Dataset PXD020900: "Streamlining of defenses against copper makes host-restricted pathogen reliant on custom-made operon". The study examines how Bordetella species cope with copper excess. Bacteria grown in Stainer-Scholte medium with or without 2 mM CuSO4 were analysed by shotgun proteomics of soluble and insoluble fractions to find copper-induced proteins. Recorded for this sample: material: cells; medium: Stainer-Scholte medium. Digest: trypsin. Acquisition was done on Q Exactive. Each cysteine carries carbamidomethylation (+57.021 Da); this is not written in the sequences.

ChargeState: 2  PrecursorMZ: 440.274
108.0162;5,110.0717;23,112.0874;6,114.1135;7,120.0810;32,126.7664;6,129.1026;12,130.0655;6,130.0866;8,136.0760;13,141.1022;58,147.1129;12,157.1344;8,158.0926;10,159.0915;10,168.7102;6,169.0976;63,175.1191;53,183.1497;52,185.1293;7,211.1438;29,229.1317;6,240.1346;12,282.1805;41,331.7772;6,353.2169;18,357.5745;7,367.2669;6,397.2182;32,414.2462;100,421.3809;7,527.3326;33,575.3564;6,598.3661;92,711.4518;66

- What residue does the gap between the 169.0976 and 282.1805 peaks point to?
  Gap 113.0829: leucine or isoleucine (L/I), residue mass 113.0841.

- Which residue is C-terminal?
  Arginine, R.

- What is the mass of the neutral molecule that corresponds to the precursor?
  By the relation M = (m/z − 1.00728) × 2, M is 878.533 Da.

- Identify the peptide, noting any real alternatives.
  {"APLALPAAR": "firm"}

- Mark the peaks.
  112.0874: imm(R-NH3)
141.1022: a2
157.1344: int. LA-CO
158.0926: y1-NH3
169.0976: b2
175.1191: y1
183.1497: int. PL-CO
185.1293: int. LA
211.1438: int. PL
229.1317: y2-NH3
240.1346: int. PAA
282.1805: b3
353.2169: b4
397.2182: y4-NH3
414.2462: y4
527.3326: y5
598.3661: y6
711.4518: y7

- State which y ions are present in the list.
  y1, y4, y5, y6 and y7.

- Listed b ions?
  b2, b3 and b4.

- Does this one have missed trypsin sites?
  The peptide contains none.

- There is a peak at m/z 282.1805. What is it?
  Peak at m/z 282.1805, assigned b3: the first 3 residues (APL), charge 1+.